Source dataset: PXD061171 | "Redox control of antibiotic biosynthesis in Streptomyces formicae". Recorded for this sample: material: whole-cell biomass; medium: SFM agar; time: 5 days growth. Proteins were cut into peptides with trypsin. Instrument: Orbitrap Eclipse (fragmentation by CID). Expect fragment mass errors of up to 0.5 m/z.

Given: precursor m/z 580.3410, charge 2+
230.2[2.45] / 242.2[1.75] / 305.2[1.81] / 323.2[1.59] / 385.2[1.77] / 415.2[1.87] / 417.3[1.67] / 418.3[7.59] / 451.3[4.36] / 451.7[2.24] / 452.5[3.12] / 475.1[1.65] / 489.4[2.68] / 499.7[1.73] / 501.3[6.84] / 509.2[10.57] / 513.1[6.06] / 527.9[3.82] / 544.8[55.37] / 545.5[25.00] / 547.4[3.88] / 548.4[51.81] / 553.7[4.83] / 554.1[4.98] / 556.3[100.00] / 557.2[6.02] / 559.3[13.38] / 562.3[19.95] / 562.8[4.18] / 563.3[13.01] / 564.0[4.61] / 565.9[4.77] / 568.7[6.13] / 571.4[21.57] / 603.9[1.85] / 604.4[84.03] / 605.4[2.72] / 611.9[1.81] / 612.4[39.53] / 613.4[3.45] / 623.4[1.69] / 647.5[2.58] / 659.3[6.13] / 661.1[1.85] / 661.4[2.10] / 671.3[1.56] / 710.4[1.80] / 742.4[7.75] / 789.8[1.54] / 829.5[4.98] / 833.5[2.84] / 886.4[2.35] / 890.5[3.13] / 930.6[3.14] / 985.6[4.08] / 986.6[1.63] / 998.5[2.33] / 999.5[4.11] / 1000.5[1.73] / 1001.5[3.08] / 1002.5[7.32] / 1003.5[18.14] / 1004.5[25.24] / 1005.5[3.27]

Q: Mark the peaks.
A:
418.3 b(1)
489.4 b(2)
556.3 y(6)
557.2 y(6) iso1
571.4 p-H2O²⁺
604.4 b(3)
605.4 b(3) iso1
661.4 b(4)
742.4 y(8)
829.5 b(6)
886.4 b(7)
985.6 b(8)
986.6 b(8) iso1

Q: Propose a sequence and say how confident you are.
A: [+304.2071]-LADGPAGVR, 99%

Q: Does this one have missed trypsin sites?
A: None were missed.